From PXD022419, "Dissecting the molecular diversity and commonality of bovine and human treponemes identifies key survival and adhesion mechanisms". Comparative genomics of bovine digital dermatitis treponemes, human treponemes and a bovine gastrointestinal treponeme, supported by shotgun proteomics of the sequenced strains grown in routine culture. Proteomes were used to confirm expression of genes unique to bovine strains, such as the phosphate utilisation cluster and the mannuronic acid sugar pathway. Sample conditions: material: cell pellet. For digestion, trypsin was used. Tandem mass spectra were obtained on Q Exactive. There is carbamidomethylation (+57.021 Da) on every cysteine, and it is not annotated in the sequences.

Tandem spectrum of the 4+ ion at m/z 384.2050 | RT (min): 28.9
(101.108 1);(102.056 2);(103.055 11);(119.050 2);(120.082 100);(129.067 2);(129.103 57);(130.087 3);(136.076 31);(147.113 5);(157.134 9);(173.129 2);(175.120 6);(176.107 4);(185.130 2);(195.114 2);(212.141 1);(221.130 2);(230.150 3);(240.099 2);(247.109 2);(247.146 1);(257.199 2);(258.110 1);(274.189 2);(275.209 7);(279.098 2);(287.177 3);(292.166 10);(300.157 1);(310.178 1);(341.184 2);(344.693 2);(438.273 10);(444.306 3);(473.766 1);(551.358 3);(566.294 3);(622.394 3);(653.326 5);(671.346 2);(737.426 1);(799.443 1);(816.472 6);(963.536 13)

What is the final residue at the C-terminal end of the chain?
Lysine, i.e. K.

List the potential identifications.
1) FTKEQYDAIYKK - almost certain, 99%

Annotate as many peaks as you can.
imm. K (101.108), imm. E (102.056), imm. F (120.082), y(1)-H2O (129.103), y(1)-NH3 (130.087), imm. Y (136.076), y(1) (147.113), int AI-CO (157.134), int AI (185.130), int TK-H2O (212.141), a(2) (221.130), int TK (230.150), int EQ-H2O (240.099), y(2)-H2O (257.199), int EQ (258.110), y(2) (275.209), int YD (279.098), int YK (292.166), int DAI (300.157), y(3) (438.273), y(4) (551.358), y(5) (622.394), y(6) (737.426)

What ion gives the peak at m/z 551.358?
For m/z 551.358, the assignment is y(4): the last 4 residues (IYKK), charge 1+.

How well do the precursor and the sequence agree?
That is an error of +2.2 ppm, since the calculated m/z is 384.2042.

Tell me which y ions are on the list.
y1, y2, y3, y4, y5 and y6.